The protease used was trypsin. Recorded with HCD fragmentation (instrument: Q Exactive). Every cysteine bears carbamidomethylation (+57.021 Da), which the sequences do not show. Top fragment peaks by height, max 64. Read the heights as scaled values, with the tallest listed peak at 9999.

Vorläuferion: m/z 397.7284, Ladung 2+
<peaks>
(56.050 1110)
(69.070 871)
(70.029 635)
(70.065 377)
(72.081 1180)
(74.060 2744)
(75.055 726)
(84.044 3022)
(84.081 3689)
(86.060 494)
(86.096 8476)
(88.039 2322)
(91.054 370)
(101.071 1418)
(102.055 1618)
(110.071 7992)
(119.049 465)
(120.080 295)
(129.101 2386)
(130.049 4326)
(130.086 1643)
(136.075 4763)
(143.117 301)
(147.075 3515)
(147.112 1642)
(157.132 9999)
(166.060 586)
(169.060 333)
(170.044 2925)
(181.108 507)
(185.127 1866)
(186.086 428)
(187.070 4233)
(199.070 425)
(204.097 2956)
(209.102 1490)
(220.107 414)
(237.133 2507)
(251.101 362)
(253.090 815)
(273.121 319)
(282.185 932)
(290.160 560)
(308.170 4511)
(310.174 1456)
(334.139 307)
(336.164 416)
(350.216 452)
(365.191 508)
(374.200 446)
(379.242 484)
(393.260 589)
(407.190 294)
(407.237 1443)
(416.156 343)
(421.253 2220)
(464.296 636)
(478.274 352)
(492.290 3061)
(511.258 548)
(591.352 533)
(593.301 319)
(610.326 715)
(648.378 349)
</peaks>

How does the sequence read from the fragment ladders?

The precursor m/z of 397.7284 at charge 2+ translates to a neutral mass of 793.442 Da.

y-ion series, C-terminus onward, starting at 19.018 (water plus a proton):
y1 147.075: +128.057 = Q
y2 204.097: +57.022 = G
y4 374.200: +170.103 = possibly A + V, or G + L/I (order not shown)
y5 511.258: +137.058 = H
y6 610.326: +99.068 = V
Spacing between the final y ion and MH+: 184.12 = possibly A + L/I (order not shown)

Reading from the N-terminal end, the b series starts at a proton (1.007):
b2 185.127: +184.120 = possibly A + L/I (order not shown)
b4 421.253: +236.126 = possibly H + V (order not shown)
b5 492.290: +71.037 = A
b6 591.352: +99.062 = V
b7 648.378: +57.026 = G
What is left from the last b ion to MH+ less water: 128.06 = Q

The steps fix {184.120}VHAVGQ, where a mass stands for residues that they leave open.

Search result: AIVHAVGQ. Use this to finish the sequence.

The gap of 184.120 is AI, calculated 184.121.
Calculated mass 793.445 Da; observed 793.442 Da.

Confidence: confident
Annotated peaks: 72.08 [imm V]; 84.04 [imm Q-NH3]; 86.10 [imm L/I]; 101.07 [imm Q]; 110.07 [imm H]; 130.05 [y_1-NH3]; 147.08 [y_1]; 157.13 [a_2]; 181.11 [int. HA-CO]; 185.13 [b_2]; 186.09 [y_2-H2O]; 187.07 [y_2-NH3]; 204.10 [y_2]; 209.10 [int. HA]; 237.13 [int. VH]; 308.17 [int. VHA]; 350.22 [int. IVH]; 365.19 [int. HAVG]; 374.20 [y_4]; 393.26 [a_4]; 407.24 [int. VHAV]; 421.25 [b_4]; 464.30 [a_5]; 492.29 [b_5]; 511.26 [y_5]; 591.35 [b_6]; 593.30 [y_6-NH3]; 610.33 [y_6]; 648.38 [b_7]